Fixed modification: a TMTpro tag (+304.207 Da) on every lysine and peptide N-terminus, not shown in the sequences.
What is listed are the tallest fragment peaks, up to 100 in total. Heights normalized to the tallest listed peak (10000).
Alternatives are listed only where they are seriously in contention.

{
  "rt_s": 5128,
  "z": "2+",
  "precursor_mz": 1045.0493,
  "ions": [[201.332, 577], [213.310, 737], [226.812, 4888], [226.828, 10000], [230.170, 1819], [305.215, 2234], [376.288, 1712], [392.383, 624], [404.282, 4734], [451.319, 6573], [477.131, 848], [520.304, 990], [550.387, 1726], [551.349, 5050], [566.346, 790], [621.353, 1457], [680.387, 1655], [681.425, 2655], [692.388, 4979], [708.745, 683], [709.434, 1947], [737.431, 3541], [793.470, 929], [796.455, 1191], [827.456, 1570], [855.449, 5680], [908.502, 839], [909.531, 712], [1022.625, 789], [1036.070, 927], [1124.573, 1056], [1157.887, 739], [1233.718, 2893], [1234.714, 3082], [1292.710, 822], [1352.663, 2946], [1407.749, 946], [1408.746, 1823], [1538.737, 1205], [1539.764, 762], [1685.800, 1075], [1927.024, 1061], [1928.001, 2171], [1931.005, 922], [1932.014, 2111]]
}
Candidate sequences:
#1 VFWPMSEDINDK (confidence 99%)
Elemental formula: C83[13C]14H147N17[15N]4O27S | Calculated monoisotopic mass: 2088.0847 Da | Bond coverage: 9 of 11 | Protein's organism: Bdellovibrio bacteriovorus | Precursor neutral mass: 2088.084 Da
Ions assigned: 451.32 [y_1] | 551.35 [b_2] | 404.28 [b_1] | 737.43 [b_3] | 1352.66 [y_9] | 305.22 [intact tag] | 709.43 [a_3] | 376.29 [a_1] | 680.39 [y_3] | 1538.74 [y_10] | 1685.80 [y_11] | 1124.57 [y_7] | 793.47 [y_4] | 908.50 [y_5] | 566.35 [y_2]
Another precursor seems to contribute: GGTTAYPNLLDMVK [z=2] - 520.30 [b_3] | 550.39 [y_2] | 621.35 [b_4] | 681.43 [y_3] | 692.39 [b_5] | 796.46 [y_4] | 855.45 [b_6] | 909.53 [y_5] | 1022.63 [y_6] | 1233.72 [y_8] | 1292.71 [b_10]

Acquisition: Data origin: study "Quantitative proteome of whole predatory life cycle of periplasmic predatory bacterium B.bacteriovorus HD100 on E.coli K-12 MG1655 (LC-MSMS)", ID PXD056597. The biological source of the sample is Bdellovibrio bacteriovorus HD100. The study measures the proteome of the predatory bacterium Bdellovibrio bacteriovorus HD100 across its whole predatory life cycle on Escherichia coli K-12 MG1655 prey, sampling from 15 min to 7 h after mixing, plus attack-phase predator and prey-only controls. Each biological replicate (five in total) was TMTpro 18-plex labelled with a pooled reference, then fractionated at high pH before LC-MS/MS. Conditions of this sample: strain: HD100 and K-12 MG1655; material: cell pellet; genotype: wild type; medium: Ca/HEPES buffer. The peptides come from proteins digested with trypsin. The spectra were recorded on Orbitrap Fusion Lumos.